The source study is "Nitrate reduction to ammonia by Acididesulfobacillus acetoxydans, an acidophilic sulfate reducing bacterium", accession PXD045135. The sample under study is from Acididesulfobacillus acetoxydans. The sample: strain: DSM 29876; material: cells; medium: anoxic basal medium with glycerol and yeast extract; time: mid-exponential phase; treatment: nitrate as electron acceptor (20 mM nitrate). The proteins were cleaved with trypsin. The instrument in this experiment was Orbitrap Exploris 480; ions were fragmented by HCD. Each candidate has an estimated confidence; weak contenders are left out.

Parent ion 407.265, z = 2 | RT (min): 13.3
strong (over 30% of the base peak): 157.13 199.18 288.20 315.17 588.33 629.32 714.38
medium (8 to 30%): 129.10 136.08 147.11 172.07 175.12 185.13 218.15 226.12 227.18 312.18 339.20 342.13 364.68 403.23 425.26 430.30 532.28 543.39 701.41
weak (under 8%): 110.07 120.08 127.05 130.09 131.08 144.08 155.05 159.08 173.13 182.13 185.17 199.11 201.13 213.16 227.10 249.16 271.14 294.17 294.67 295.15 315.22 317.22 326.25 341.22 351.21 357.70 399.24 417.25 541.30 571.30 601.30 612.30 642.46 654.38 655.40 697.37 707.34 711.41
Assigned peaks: 147.11 is y1 | 218.15 is y2 | 317.22 is y3 | 430.30 is y4 | 543.39 is y5 | 642.46 is y6 | 172.07 is b2 | 271.14 is b3 | 129.10 is y1-H2O | 130.09 is y1-NH3 | 201.13 is y2-NH3 | 155.05 is b2-NH3 | 144.08 is a2
Sequences that fit: {"GNVILVAK": 0.90}
Molecular formula: C37H68N10O10
Intensity explained: 12%
Cleavages seen: 6 of 7
Protein match: Parallel beta-helix repeat (Two copies) (DEACI_0713, A0A8S0WLL6)
Residues: 92-99